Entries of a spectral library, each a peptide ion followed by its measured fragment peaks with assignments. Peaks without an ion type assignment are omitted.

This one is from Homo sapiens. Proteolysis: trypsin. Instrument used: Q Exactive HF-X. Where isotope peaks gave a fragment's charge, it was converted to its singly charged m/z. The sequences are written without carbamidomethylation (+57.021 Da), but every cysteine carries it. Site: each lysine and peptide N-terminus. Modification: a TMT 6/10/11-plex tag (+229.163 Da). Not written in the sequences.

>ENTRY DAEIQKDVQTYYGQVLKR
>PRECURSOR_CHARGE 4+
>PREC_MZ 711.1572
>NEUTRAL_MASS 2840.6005
m/z	RelativeIntensity	assignment
2841.623	100	parent
230.171	24	tag ion
1258.708	18	b7
175.119	12	y1
136.076	10	imm. Y
1357.780	8	b8
1583.915	8	y11
1485.839	8	b9
545.278	7	b3
2497.427	5	y17
1586.885	5	b10
345.198	5	b1
929.613	4	y6
1568.871	4	b10-18
1092.678	4	y7
658.363	3	b4
2297.347	3	y15
101.071	3	imm. Q
1698.942	3	y12
1143.680	3	b6
786.423	3	b5
1749.949	2	b11
END
How sure: firm

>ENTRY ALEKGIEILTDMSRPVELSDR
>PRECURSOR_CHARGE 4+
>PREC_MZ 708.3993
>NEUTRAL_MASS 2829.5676
m/z	RelativeIntensity	assignment
2830.582	100	parent
175.120	59	y1
230.171	48	tag ion
1199.743	38	b7
1189.603	32	y10
815.428	26	y7
1641.989	22	b11
1312.829	21	b8
2656.462	19	b20
301.208	12	b1
1070.702	11	b6
2341.331	9	b17
957.617	9	b5
1425.914	9	b9
1042.706	8	a6
490.263	8	y4
112.087	7	imm. R-17
158.093	7	y1-17
543.337	7	b3
102.055	6	imm. E
1171.748	6	a7
2016.166	6	b14
197.129	6	internal PV
104.053	6	imm. M
273.213	5	a1
169.134	5	internal PV-28
2288.258	5	y18
END
How sure: firm

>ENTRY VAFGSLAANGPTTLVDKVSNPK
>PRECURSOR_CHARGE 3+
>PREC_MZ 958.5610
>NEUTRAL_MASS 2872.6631
m/z	RelativeIntensity	assignment
230.171	100	tag ion
473.330	50	y2
1130.733	43	y6
329.240	32	b1
400.277	28	b2
875.522	24	b7
301.245	19	a1
674.406	18	y4
691.400	17	b5
804.485	17	b6
376.277	16	y1
120.081	14	imm. F
1117.625	14	b10
1245.761	14	y7
547.346	13	b3
END
How sure: firm